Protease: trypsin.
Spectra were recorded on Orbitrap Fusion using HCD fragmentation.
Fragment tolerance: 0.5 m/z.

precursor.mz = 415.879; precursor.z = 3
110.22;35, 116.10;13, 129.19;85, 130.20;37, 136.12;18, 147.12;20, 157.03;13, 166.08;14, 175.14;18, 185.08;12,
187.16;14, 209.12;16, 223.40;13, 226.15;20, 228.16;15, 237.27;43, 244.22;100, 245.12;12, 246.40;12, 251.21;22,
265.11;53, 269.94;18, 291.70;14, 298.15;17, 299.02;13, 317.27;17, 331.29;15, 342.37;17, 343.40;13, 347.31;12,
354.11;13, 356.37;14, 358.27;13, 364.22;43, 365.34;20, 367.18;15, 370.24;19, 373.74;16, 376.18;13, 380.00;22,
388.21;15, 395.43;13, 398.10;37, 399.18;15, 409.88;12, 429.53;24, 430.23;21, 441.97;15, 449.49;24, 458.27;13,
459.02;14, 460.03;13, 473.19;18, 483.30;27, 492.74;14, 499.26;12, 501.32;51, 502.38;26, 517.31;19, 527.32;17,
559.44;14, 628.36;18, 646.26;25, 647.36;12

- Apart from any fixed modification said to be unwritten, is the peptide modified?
  Yes, this peptide has formylation on the N-terminus.

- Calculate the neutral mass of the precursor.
  A neutral mass of 1244.615 Da follows from (m/z − 1.00728) × 3.

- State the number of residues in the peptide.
  Number of residues: 11.

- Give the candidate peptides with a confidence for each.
  [Formyl]-VHVHVEEGSPK
Probability correct: 85%

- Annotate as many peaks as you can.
  147.12 y1+, 244.22 y2+, 331.29 y3+, 388.21 y4+, 517.31 y5+, 646.26 y6+, 441.97 y8++, 265.11 b2+, 364.22 b3+, 501.32 b4+, 458.27 b8++, 129.19 y1-H2O+, 226.15 y2-H2O+, 370.24 y4-H2O+, 483.30 b4-H2O+, 237.27 a2+, 110.22 imm. H, 647.36 y6+ iso1

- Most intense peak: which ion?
  The m/z 244.22 peak is y2+, meaning the last 2 residues (PK), charge 1+.

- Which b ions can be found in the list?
  b2, b3, b4 and b8.

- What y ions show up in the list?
  y1, y2, y3, y4, y5, y6 and y8.

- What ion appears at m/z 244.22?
  Identity of m/z 244.22: y2+ - the last 2 residues (PK), charge 1+.